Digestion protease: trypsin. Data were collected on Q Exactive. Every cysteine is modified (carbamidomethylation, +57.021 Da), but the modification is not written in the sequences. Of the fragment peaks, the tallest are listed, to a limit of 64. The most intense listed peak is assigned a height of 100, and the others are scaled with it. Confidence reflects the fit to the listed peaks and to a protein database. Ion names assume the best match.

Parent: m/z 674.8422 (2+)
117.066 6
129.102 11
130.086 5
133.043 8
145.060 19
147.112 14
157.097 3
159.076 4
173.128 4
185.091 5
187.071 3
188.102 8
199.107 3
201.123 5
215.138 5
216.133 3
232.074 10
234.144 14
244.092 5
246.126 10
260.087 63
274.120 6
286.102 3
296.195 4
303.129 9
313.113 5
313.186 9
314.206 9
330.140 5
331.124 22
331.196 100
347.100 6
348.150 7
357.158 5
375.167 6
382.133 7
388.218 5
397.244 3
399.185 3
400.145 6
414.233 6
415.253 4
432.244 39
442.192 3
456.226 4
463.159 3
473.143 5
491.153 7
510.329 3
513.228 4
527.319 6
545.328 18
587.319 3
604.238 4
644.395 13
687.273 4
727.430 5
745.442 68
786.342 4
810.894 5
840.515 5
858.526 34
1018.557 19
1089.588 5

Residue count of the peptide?
Residues: 13.

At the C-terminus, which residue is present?
K, lysine.

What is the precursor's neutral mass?
Mass (neutral) 1347.670 Da, computed as (m/z − 1.00728) × 2.

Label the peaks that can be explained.
| m/z | ion |
|---|---|
| 147.112 | y1 +K |
| 234.144 | y2 +S |
| 331.196 | y3 +P |
| 432.244 | y4 +T |
| 545.328 | y5 +L |
| 644.395 | y6 +V |
| 745.442 | y7 +T |
| 858.526 | y8 +I |
| 1018.557 | y9 +C |
| 1089.588 | y10 +A |
| 145.060 | b2 +SG |
| 260.087 | b3 +D |
| 331.124 | b4 +A |
| 491.153 | b5 +C |
| 604.238 | b6 +I |
| 129.102 | y1-H2O |
| 130.086 | y1-NH3 |
| 216.133 | y2-H2O |
| 313.186 | y3-H2O |
| 414.233 | y4-H2O |
| 527.319 | y5-H2O |
| 727.430 | y7-H2O |
| 840.515 | y8-H2O |
| 313.113 | b4-H2O |
| 473.143 | b5-H2O |
| 687.273 | b7-H2O |
| 786.342 | b8-H2O |
| 117.066 | a2 |
| 303.129 | a4 |
| 463.159 | a5 |
| 157.097 | internal-PS-CO |
| 159.076 | internal-DA-CO |
| 173.128 | internal-TV-CO |
| 185.091 | internal-PS |
| 187.071 | internal-DA |
| 199.107 | internal-TP |
| 201.123 | internal-TV |
| 215.138 | internal-IT |
| 232.074 | internal-AC |
| 244.092 | internal-GDA |
| 246.126 | internal-CI-CO |
| 274.120 | internal-CI |
| 296.195 | internal-ITV-H2O |
| 314.206 | internal-ITV |
| 347.100 | internal-DAC |
| 357.158 | internal-CIT-H2O |
| 375.167 | internal-CIT |
| 415.253 | internal-TVLT |
| 133.043 | C(cam) immonium |

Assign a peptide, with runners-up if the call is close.
SGDACITVLTPSK (99%)

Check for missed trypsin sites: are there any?
No missed sites.